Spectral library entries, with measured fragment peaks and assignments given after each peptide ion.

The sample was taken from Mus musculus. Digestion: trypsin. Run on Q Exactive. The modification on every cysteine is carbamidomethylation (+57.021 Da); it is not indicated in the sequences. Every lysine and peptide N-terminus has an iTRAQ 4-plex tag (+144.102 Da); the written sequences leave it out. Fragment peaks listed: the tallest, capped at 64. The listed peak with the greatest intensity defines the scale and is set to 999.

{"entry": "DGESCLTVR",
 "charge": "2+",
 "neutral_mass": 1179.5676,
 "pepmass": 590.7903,
 "masses": [110.071,112.087,133.043,142.098,145.109,158.093,173.129,175.119,188.151,201.123,215.139,248.070,257.161,260.136,274.121,274.187,288.203,291.215,302.098,317.158,357.159,358.208,375.169,375.235,418.205,420.258,444.191,446.201,454.201,462.202,471.293,488.319,505.237,515.223,533.233,549.162,550.258,568.779,581.785,584.244,602.255,648.350,665.269,675.254,693.264,715.339,735.383,745.283,778.355,806.348,863.367,864.429,877.419,889.385,903.437,904.426,907.396,921.446,938.471,945.465,992.448,1018.454,1035.572,1036.473],
 "heights": [39,34,48,32,115,112,78,619,280,66,28,60,87,277,26,79,120,130,36,38,43,58,29,77,128,31,49,227,51,28,28,66,26,69,133,26,46,50,99,51,131,83,109,96,262,46,353,27,49,130,34,60,46,167,52,33,47,714,66,31,58,71,27,999],
 "ion": ["","imm. R-NH3","imm. C(cam)","","tag ion","y1-NH3","internal-TV-CO","y1","","internal-TV","internal-LT","internal-SC","y2-NH3","b1","internal-CL","y2","","","","b2","internal-CLT-H2O","y3-NH3","internal-CLT","y3","a3","","","b3","","internal-SCLT","y4-NH3","y4","a4","b4-H2O","b4","","","","parent-H2O++","","","y5","a5","b5-H2O","b5","","y6","","a6","b6","","y7","","b7-H2O","y8-H2O","y8-NH3","b7","y8","","","","","",""]}
Confidence: very strong

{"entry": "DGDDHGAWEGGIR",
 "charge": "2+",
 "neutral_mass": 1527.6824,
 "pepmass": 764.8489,
 "masses": [110.071,126.055,138.055,145.109,158.092,159.092,175.119,188.151,228.183,246.156,258.193,260.137,266.124,271.176,291.214,316.129,331.174,348.236,360.200,371.149,385.219,395.239,401.213,402.246,406.668,420.258,428.274,430.244,432.184,449.211,485.710,514.262,519.326,530.392,531.287,547.212,581.249,582.301,587.317,597.188,600.311,656.279,656.388,684.271,717.367,718.354,723.281,741.292,772.516,773.521,784.336,788.404,812.332,845.426,872.587,902.407,965.459,972.603,982.483,1097.509,1269.556,1383.865,1384.587,1384.803],
 "heights": [357,63,213,601,146,187,691,146,145,72,84,270,114,84,583,69,78,177,101,114,157,67,72,662,136,107,117,80,655,77,67,63,68,73,207,999,64,71,68,77,77,110,61,141,223,85,74,215,135,156,82,200,81,827,124,67,71,63,912,231,210,76,208,64],
 "ion": ["imm. H","","","tag ion","y1-NH3","imm. W","y1","","","","","b1","internal-HGA","y2-NH3","","internal-WE","","","","b6++","y4-NH3","","","y4","b7++","","","","b3","","","y5-NH3","","","y5","b4","","","","","","a5","","b5","y6","","b6-H2O","b6","","","a7","y7","b7","y8","","","y9-NH3","","y9","y10","y12","","",""]}
Confidence: very strong

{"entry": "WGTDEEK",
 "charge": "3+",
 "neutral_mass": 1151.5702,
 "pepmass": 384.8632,
 "masses": [101.088,102.055,110.071,120.081,129.066,130.050,130.065,136.039,136.076,144.106,145.108,156.113,157.082,157.088,158.092,161.104,167.082,175.119,181.061,185.056,195.076,199.071,201.627,213.087,217.082,219.113,222.130,228.182,230.198,236.127,241.082,245.077,246.193,247.072,257.143,259.152,274.188,284.647,287.183,289.210,290.212,291.215,301.199,303.194,331.188,352.720,356.240,388.210,400.243,402.247,420.257,445.233,461.262,471.247,473.284,488.273,489.257,513.279,531.289,549.300,560.260,586.273,604.284,733.327],
 "heights": [26,283,91,46,18,70,68,23,67,21,268,60,78,19,35,33,22,130,22,28,39,20,62,26,32,41,63,49,22,43,33,21,93,18,29,21,18,19,21,23,28,999,21,43,117,19,19,41,19,430,234,55,51,258,22,17,42,88,78,30,22,31,297,17],
 "ion": ["","imm. E","","","","","","","","","tag ion","","","","","","","","","","","internal-TD-H2O","y2-H2O++","","internal-TD","","","","","","","internal-DE","","","","","y1-NH3","","","","","y1","","a1","b1","","","b2","","y2-H2O","y2","","a3","b3-H2O","","","b3","","y3-H2O","y3","","b4-H2O","b4","b5"]}
Confidence: very strong

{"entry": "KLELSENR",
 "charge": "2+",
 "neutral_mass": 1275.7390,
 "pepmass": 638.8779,
 "masses": [110.071,112.087,145.108,158.092,163.118,175.119,228.183,246.156,255.109,272.135,277.145,289.162,291.215,305.140,330.219,366.141,375.198,386.288,386.762,388.236,405.258,417.305,421.273,430.279,459.213,487.337,488.206,494.799,502.395,505.236,515.330,517.273,530.391,551.821,552.315,566.824,587.278,618.320,628.416,629.871,630.365,631.437,659.433,744.525,747.362,772.518,841.539,843.420,844.494,859.550,860.447,902.463,958.532,970.587,973.493,988.597,1072.612,1102.631,1114.636,1115.623,1120.651,1131.645,1132.644,1133.521],
 "heights": [53,47,162,81,49,352,50,88,58,175,38,465,95,43,96,32,73,31,58,31,65,80,45,48,43,35,35,51,35,79,65,54,65,36,39,53,36,229,58,70,125,50,268,49,146,106,83,31,38,38,345,41,38,33,55,68,48,53,54,140,44,51,999,116],
 "ion": ["","imm. R-NH3","tag ion","y1-NH3","","y1","","","","y2-NH3","","y2","","","","","","","b4++","","","b1","b5-H2O++","b5++","","","y4-NH3","b6++","a2","y4","","","b2","b7++","","","","y5","","parent-H2O++","parent-NH3++","a3","b3","a4","y6","b4","b5-H2O","y7-NH3","","b5","y7","","","b6-H2O","","b6","","b7","","","","","",""]}
Confidence: very strong

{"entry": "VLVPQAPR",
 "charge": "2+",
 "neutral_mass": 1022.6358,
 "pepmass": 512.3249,
 "masses": [102.055,110.071,120.081,136.076,145.108,158.092,163.118,175.119,216.146,216.183,218.161,226.119,228.183,244.178,246.157,255.145,272.170,291.215,297.156,326.183,345.225,357.262,359.241,378.247,390.284,392.262,415.243,428.336,456.330,473.322,478.314,502.309,503.294,504.304,506.310,520.321,524.273,525.317,551.294,552.296,568.320,569.323,584.351,632.352,634.370,667.390,672.368,698.328,777.415,778.420,779.419,780.475,781.476,801.410,811.417,837.507,863.519,864.508,879.467,879.547,880.467,880.547,881.531,882.452],
 "heights": [89,161,125,153,746,126,121,452,83,127,350,97,77,245,401,301,136,858,200,89,89,331,224,84,177,612,158,90,197,109,149,183,328,126,149,214,91,77,108,116,688,875,70,74,118,737,114,107,71,126,200,601,999,90,106,91,94,94,252,81,701,907,854,284],
 "ion": ["","","","","tag ion","y1-NH3","","y1","","a1","","","","b1","","y2-NH3","y2","","internal-PQA","y3-NH3","","b2","","","","","","a3","b3","","","","","","","","","","y5-NH3","","y5","","","","","y6","","","","","","y7","","","","","","","","","","","",""]}
Confidence: strong